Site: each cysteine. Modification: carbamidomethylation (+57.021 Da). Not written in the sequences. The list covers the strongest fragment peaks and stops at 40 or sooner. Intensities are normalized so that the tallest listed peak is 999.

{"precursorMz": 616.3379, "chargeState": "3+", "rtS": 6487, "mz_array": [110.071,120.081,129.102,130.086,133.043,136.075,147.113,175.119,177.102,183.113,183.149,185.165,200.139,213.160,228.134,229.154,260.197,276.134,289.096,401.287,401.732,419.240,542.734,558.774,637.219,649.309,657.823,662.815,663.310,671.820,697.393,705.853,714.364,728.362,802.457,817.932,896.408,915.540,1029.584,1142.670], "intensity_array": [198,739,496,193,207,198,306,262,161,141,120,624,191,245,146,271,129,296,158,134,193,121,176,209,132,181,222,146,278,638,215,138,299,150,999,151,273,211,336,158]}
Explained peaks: immonium F = 120.081, immonium C(cam) = 133.043, y1 = 175.119, a2 = 185.165, b2 = 213.160, y7(2+) = 401.732, y3 = 419.240, y7 = 802.457, y14(2+) = 817.932, y8 = 915.540, y9 = 1029.584, y10 = 1142.670
Possible sequences:
1) VLGFCQLNLPSAKFPR: 90%
Mods: only the fixed ones | Molecular formula: C85H135N23O21S | Theoretical neutral mass: 1845.9924 Da | Share of listed intensity explained: 41% | Cleavages seen: 7 of 15 | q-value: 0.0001 | Protein: Sodium/potassium-transporting ATPase subunit alpha-2 (ATP1A2, A2VDL6) | Protein's organism: Bos taurus

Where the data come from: Taxon: Bos taurus. Limited proteolysis coupled to mass spectrometry (LiP-MS) was used to map structural changes in the rod cyclic nucleotide-gated channel when it binds calmodulin, directly in native bovine rod outer segment membranes. Membrane suspensions were incubated with increasing amounts of calmodulin (0-3 ug) and briefly digested with proteinase K (LiP), or mock-treated with water as trypsin-only controls, in quadruplicates. Recorded for this sample: material: rod outer segment membranes. Protein digestion was performed with trypsin. These are HCD spectra acquired on Orbitrap Exploris 480.